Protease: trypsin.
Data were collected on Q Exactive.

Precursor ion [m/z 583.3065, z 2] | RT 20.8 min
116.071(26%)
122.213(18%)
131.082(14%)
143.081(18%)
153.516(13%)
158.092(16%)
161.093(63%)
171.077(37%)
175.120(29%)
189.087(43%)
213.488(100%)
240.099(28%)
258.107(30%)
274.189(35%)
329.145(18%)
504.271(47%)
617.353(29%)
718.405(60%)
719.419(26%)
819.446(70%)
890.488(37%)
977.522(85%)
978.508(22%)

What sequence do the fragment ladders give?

From precursor m/z 583.3065 and charge 2+, the neutral mass comes to 1164.598 Da.

Reading from the C-terminal end, the y series starts at water plus a proton (19.018):
y1 175.120: +156.102 = R
y2 274.189: +99.069 = V
y4 504.271: +230.082 = a gap that may be E + T (this step gives no order)
y5 617.353: +113.082 = L/I
y6 718.405: +101.052 = T
y7 819.446: +101.041 = T
y8 890.488: +71.042 = A
y9 977.522: +87.034 = S
Intact peptide (MH+) less the final y ion: 188.08 = a gap that may be S + T (this step gives no order)

The steps fix [188.08]SATTL[230.082]VR, where a mass stands for residues that they leave open. Each L may be isoleucine.

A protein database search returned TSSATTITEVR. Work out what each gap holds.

188.08 = TS (calculated 188.080)
230.082 = TE (calculated 230.090)
Its calculated mass is 1164.599 Da, and the precursor gives 1164.598.

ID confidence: 99%
Assignments:
- 175.120: y1+ +R
- 274.189: y2+ +V
- 504.271: y4+ +TE
- 617.353: y5+ +I
- 718.405: y6+ +T
- 819.446: y7+ +T
- 890.488: y8+ +A
- 977.522: y9+ +S
- 189.087: b2+ +TS
- 158.092: y1-NH3+
- 171.077: b2-H2O+
- 258.107: b3-H2O+
- 329.145: b4-H2O+
- 161.093: a2+